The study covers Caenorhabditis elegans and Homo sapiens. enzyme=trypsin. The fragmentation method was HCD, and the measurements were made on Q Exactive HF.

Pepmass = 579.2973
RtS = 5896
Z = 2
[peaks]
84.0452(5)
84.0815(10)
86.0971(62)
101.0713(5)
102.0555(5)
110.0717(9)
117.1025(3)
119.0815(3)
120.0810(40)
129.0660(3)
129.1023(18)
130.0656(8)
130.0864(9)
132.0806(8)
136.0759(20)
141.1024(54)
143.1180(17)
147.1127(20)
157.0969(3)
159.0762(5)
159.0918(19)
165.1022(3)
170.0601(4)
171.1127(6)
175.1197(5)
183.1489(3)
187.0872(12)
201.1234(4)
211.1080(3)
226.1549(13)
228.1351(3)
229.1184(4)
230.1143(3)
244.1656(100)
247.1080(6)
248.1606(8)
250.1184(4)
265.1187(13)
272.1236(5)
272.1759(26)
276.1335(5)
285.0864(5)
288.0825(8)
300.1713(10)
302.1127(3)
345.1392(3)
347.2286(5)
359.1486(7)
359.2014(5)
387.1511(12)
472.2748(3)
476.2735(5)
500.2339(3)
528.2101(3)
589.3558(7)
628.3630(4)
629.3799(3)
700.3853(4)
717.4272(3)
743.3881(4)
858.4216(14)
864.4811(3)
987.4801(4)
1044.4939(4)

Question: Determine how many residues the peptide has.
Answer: 10 amino acid residues.

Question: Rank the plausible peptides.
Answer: LWDDGVIDPK
Probability: 99%

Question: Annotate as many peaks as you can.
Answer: 84.0815 Imm-K-17, 86.0971 Imm-L/I, 129.1023 y1-18, 130.0864 y1-17, 147.1127 y1, 157.0969 int(GV), 159.0918 Imm-W, 201.1234 int(ID-28), 226.1549 y2-18, 229.1184 int(ID), 244.1656 y2, 272.1236 int(DGV), 272.1759 a2, 288.0825 int(DDG), 300.1713 b2, 302.1127 int(WD), 387.1511 int(DDGV), 472.2748 y4, 628.3630 y6, 743.3881 y7, 858.4216 y8, 1044.4939 y9